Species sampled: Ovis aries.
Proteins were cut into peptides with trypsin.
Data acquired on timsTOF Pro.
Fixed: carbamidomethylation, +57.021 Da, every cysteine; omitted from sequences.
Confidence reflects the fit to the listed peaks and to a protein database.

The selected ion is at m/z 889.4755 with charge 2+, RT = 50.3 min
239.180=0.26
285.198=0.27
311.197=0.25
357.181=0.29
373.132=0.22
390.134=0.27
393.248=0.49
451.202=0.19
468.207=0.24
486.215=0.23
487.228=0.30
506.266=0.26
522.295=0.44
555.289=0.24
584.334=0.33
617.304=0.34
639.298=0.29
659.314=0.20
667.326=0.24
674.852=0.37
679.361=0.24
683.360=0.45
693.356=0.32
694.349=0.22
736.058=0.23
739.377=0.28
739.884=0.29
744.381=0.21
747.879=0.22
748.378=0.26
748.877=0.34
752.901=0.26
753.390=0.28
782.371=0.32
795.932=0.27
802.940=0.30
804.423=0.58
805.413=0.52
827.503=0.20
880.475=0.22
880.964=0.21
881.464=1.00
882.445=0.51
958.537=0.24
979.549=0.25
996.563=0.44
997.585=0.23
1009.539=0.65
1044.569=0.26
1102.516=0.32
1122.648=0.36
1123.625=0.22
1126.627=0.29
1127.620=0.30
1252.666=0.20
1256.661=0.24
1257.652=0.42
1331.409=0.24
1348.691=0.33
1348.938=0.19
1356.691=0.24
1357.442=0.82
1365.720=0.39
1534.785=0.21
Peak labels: y3 +FVK = 393.248 | y4 +E = 522.295 | y6 +ME = 782.371 | y8 +KV = 1009.539 | y11 +NEL = 1365.720 | y11^2 = 683.360 | y12^2 +E = 747.879 | y13^2 +L = 804.423 | b9 = 996.563 | b10 +M = 1127.620 | b11 +E = 1256.661 | b12^2 +E = 693.356 | y11-17 = 1348.691 | y11-17^2 = 674.852 | y12-17^2 = 739.377 | b6-17 = 639.298 | b9-17 = 979.549 | parent-18^2 = 880.475 | parent-17^2 = 880.964 | internal LEN = 357.181 | internal MEE = 390.134 | y12-17^2 isotope = 739.884 | y12^2 isotope = 748.378 | y12^2 2nd isotope = 748.877
Top hit: GLLENELKVMEEFVK (secure, 99%)
Calculated mass: 1776.9332 Da | Mass error: +1.8 ppm | Explained intensity: 41% | Bonds covered: 8 of 14 | Measured neutral mass: 1776.936 Da